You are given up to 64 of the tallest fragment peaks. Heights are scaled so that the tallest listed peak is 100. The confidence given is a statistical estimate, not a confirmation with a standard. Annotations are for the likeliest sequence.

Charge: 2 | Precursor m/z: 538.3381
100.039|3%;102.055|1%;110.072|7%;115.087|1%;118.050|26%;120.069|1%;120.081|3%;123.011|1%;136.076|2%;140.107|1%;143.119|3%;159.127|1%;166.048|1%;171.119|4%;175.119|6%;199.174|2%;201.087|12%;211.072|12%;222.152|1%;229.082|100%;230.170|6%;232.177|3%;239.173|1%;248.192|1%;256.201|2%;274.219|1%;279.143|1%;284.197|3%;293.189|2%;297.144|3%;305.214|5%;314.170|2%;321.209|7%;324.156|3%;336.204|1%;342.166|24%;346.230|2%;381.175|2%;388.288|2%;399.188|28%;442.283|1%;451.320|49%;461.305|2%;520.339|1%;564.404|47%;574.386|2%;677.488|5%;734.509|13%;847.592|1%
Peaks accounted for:
| m/z | ion |
|---|---|
| 201.09 | a2 |
| 211.07 | b2-H2O |
| 229.08 | b2 |
| 284.20 | LGL internal |
| 305.21 | whole tag |
| 314.17 | a3 |
| 324.16 | b3-H2O |
| 342.17 | b3 |
| 381.18 | b4-H2O |
| 399.19 | b4 |
| 451.32 | y1 |
| 564.40 | y2 |
| 677.49 | y3 |
| 734.51 | y4 |
| 847.59 | y5 |
First choice: [Acetyl]-DALGLLK[TMTpro] [0.25] / [Acetyl]-DLAGLLK[TMTpro] [0.25] / [Acetyl]-DIAGLLK[TMTpro] [0.25] / something unlisted [0.25]
Measured neutral mass: 1074.662 Da

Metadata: Source species: Homo sapiens. The sample: strain: HepaRG. The peptides result from digestion with trypsin.